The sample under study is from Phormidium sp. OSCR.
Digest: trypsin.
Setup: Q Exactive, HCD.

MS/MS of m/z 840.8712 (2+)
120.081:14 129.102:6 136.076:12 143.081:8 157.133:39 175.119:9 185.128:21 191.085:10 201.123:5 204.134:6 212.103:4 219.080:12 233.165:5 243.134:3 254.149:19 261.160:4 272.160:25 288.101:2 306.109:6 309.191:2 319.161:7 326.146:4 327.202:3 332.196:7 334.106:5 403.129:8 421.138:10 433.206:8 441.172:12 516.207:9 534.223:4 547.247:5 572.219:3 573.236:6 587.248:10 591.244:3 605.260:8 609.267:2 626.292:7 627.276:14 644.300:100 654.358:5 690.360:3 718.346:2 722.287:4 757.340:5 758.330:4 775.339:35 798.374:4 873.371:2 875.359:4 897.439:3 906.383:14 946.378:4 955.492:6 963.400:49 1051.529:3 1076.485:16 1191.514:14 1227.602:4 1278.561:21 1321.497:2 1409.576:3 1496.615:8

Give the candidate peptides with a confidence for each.
AISMSDLGMMPNNDGK, probability 99%

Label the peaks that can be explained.
204.134 y2, 319.161 y3, 433.206 y4, 547.247 y5, 644.300 y6, 775.339 y7, 906.383 y8, 963.400 y9, 1076.485 y10, 1191.514 y11, 1409.576 y13, 1496.615 y14, 185.128 b2, 272.160 b3, 605.260 b6, 718.346 b7, 129.102 y1-H2O, 626.292 y6-H2O, 627.276 y6-NH3, 946.378 y9-NH3, 254.149 b3-H2O, 587.248 b6-H2O, 157.133 a2, 191.085 SM-CO internal, 201.123 IS internal, 212.103 PN internal, 219.080 SM internal, 288.101 SMS-H2O internal, 306.109 SMS internal, 326.146 PNN internal, 334.106 MSD internal, 421.138 SMSD internal, 441.172 PNND internal

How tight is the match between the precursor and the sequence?
Calculation gives m/z 840.8731, hence an error of -2.3 ppm.